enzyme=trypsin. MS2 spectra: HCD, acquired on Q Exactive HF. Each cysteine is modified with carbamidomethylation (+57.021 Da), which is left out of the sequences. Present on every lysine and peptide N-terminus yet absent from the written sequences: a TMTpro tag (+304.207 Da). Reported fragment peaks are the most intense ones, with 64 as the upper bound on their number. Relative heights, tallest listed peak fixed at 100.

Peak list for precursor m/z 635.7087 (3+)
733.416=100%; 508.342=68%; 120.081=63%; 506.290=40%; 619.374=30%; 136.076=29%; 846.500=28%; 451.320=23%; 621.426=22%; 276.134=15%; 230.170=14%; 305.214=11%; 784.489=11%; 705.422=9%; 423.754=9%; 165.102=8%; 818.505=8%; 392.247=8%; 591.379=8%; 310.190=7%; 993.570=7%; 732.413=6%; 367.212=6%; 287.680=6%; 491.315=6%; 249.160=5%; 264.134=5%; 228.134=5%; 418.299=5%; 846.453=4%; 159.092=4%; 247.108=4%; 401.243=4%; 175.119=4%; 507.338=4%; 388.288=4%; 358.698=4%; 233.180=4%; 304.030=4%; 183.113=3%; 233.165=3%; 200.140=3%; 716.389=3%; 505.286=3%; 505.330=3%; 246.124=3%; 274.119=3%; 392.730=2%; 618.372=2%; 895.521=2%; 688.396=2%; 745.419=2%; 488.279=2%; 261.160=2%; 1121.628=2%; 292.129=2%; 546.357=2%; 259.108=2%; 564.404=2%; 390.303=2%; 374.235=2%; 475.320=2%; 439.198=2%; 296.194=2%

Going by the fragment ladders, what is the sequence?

Precursor m/z 635.7087 at 3+ works out to 1904.104 Da neutral mass.

The y-ion series, read from the C-terminus, with a start of 19.018 (water plus a proton):
y1 451.320: +432.302 = K(+304.21)
y2 508.342: +57.022 = G
y3 621.426: +113.084 = L/I
y4 784.489: +163.063 = Y
From: last y ion; to: whole peptide (MH+); difference: 1120.62 = a stretch of undetermined residues

b series, reading in from the N-terminus, initial value a proton (1.007):
b1 392.247: +391.240 = S with the terminal +304.21
b2 506.290: +114.043 = N
b3 619.374: +113.084 = L/I
b4 733.416: +114.042 = N
b5 846.500: +113.084 = L/I
b6 993.570: +147.070 = F
b7 1121.628: +128.058 = Q

The peptide in the match is SNLNIFQYIGK, at 1904.102 Da by calculation. Telling L from I takes more than these masses.

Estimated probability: 99%
Peak labels:
  120.081 imm F
  136.076 imm Y
  200.140 internal NL-CO
  228.134 internal NL
  233.165 internal IF-CO
  261.160 internal IF
  264.134 internal QY-CO
  276.134 internal FQ
  292.129 internal QY
  305.214 intact tag
  392.247 b(1)
  439.198 internal FQY
  451.320 y(1)
  488.279 b(2)-H2O
  491.315 y(2)-NH3
  506.290 b(2)
  508.342 y(2)
  591.379 a(3)
  619.374 b(3)
  621.426 y(3)
  705.422 a(4)
  716.389 b(4)-NH3
  733.416 b(4)
  784.489 y(4)
  818.505 a(5)
  846.500 b(5)
  895.521 y(5)-NH3
  993.570 b(6)
  1121.628 b(7)